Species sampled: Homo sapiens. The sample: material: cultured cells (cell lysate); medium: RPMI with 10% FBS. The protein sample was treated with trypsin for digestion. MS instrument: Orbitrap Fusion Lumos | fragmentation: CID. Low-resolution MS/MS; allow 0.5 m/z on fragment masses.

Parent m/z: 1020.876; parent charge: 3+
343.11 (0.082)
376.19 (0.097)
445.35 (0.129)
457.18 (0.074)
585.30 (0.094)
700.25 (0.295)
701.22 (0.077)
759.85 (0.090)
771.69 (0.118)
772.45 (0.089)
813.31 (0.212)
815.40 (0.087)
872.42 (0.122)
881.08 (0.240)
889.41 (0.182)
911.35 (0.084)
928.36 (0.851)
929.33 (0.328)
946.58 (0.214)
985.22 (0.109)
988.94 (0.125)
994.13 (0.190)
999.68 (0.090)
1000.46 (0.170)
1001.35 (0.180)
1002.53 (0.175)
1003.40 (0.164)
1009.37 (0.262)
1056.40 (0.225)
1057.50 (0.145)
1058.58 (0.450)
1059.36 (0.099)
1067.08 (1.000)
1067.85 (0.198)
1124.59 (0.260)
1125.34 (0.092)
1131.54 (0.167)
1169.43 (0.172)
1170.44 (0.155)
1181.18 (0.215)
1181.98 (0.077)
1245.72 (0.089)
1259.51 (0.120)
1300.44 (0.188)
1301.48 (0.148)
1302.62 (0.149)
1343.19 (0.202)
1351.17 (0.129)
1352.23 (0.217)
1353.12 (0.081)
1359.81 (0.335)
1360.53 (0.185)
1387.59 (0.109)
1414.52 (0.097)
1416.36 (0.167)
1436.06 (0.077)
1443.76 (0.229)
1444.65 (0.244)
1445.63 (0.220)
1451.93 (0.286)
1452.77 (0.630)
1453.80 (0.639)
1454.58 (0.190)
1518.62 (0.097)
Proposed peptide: [TMT6plex]-INNEIDQLMNQMQQIETQQRK[TMT6plex] (confident)
Formula: C122[13C]8H220N36[15N]2O42S2 | Monoisotopic mass: 3059.5898 Da | Matched intensity: 55% | Cleavages seen: 16 of 20 | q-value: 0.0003 | Protein: Structural maintenance of chromosomes protein 3 (SMC3, Q9UQE7) | Residues the ladder does not order: I15-E16, T17-R20
Annotated peaks: 343.11: b1, 376.19: y1, 445.35: y5++, 457.18: b2, 700.25: b4, 701.22: b4 13C, 759.85: y10++, 771.69: b11++, 813.31: b5, 881.08: y12++, 889.41: y5, 911.35: b6-NH3, 928.36: b6, 929.33: b6 13C, 946.58: y13++, 1000.46: y6-H2O, 1056.40: b7, 1057.50: b7 13C, 1067.08: y15++, 1124.59: y16++, 1131.54: y7, 1169.43: b8, 1170.44: b8 13C, 1181.18: y17++, 1245.72: y18++, 1259.51: y8, 1300.44: b9, 1301.48: b9 13C, 1302.62: y19++, 1343.19: b20++, 1359.81: y20++, 1387.59: y9, 1414.52: b10, 1518.62: y10